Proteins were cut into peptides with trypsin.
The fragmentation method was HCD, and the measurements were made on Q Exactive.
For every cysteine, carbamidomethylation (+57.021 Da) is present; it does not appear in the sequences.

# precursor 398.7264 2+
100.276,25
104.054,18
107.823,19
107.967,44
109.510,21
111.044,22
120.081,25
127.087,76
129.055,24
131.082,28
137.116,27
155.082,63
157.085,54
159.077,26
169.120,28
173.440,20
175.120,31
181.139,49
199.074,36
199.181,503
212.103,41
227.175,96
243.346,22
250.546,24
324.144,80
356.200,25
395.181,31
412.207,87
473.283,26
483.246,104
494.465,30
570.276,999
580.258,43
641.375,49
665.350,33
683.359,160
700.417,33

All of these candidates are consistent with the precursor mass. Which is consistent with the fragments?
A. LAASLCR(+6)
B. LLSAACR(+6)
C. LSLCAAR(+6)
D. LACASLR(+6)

Pick B, LLSAACR(+6). Count of matched b and y ions: 2 for A, 6 for B, 3 for C and 2 for D.

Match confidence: confident
Matched peaks:
570.276  y5+
199.181  a2+
683.359  y6+
483.246  y4+
227.175  b2+
412.207  y3+
324.144  y2-NH3+
181.139  y1+
665.350  y6-H2O+
395.181  y3-NH3+
131.082  internal SA-CO
159.077  internal SA